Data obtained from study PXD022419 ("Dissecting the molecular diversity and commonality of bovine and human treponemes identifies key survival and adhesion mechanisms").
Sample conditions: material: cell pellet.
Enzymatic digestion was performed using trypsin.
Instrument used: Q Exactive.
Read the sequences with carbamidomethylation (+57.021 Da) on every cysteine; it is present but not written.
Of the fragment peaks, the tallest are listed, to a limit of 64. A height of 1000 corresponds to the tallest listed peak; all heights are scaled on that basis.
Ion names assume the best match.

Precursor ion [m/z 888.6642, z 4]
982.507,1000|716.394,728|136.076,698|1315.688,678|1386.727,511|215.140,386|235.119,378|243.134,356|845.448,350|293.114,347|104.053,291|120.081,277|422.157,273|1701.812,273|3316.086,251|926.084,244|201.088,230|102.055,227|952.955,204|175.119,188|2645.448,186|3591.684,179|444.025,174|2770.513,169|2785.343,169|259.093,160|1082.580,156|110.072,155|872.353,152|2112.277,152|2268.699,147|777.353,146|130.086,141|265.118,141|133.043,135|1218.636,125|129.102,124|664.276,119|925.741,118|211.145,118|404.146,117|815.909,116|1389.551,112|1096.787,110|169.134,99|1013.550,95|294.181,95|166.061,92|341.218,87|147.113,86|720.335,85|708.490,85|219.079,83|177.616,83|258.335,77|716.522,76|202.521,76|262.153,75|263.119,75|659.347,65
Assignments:
175.119 → y1 +R
262.153 → y2 +S
845.448 → y8
982.507 → y9 +H
1218.636 → y11 +HV
1315.688 → y12 +P
1386.727 → y13 +A
815.909 → y15^2 +ED
243.134 → b2 +IE
664.276 → b5 +YEE
215.140 → a2
201.088 → int AE
211.145 → int LP
219.079 → int SM
235.119 → int PH
259.093 → int EE
265.118 → int EY-28
293.114 → int EY
294.181 → int PPV
341.218 → int NLL
404.146 → int EYE-18
422.157 → int EYE
102.055 → Imm-E
104.053 → Imm-M
110.072 → Imm-H
133.043 → Imm-C(cam)
136.076 → Imm-Y
Likeliest peptide: IEYEELPPVCSMAEAMAEDAPHVHEGGNLLSR, probability 90%
Modifications: only the fixed ones | Calculated monoisotopic mass: 3550.6167 Da | Precursor mass error: +3.1 ppm | Bonds covered: 10 of 31 | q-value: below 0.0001 | Precursor neutral mass: 3550.628 Da | Residues the ladder does not order: I1-E2, Y3-E5, L6-A17, E18-D19, H22-V23, E25-L30